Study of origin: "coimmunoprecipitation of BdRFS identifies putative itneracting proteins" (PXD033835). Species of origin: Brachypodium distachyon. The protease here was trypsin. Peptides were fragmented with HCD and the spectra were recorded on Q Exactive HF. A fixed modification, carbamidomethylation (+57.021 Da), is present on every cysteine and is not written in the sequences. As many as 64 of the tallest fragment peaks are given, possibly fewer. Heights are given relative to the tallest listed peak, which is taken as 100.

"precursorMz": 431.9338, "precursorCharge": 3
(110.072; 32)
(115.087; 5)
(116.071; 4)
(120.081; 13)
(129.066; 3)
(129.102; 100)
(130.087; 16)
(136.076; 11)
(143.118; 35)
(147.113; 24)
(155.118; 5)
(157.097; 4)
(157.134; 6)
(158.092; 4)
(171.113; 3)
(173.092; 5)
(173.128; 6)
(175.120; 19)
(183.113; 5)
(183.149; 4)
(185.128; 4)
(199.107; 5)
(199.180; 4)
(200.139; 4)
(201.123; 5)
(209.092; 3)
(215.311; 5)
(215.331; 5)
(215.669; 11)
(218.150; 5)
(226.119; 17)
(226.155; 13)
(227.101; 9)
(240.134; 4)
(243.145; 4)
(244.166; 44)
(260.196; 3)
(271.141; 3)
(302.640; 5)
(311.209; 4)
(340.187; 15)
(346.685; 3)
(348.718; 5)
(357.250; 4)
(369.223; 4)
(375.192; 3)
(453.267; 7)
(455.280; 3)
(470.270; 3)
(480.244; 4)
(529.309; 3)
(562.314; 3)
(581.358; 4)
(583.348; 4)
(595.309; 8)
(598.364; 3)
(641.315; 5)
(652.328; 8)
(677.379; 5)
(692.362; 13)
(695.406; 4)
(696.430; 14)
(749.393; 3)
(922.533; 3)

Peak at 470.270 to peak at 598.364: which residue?
The match is lysine (K): gap 128.094, residue mass 128.095.

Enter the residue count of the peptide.
12 amino acid residues.

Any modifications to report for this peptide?
No, none.

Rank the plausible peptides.
1) KAGVNKPELLPK 99%

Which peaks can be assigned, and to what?
- 129.10: y1-H2O
- 244.17: y2
- 147.11: y1
- 130.09: y1-NH3
- 340.19: internal PEL
- 696.43: y6
- 226.16: y2-H2O
- 183.11: b2-NH3
- 348.72: y6 2+
- 240.13: b3-NH3
- 200.14: b2
- 583.35: y11 2+
- 357.25: y3
- 470.27: b5
- 598.36: b6
- 271.14: internal GVN

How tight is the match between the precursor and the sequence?
The error is -1.6 ppm relative to the theoretical m/z of 431.9345.

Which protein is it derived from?
TPM domain-containing protein (LOC100843127, I1IWB2), residues 89 to 100.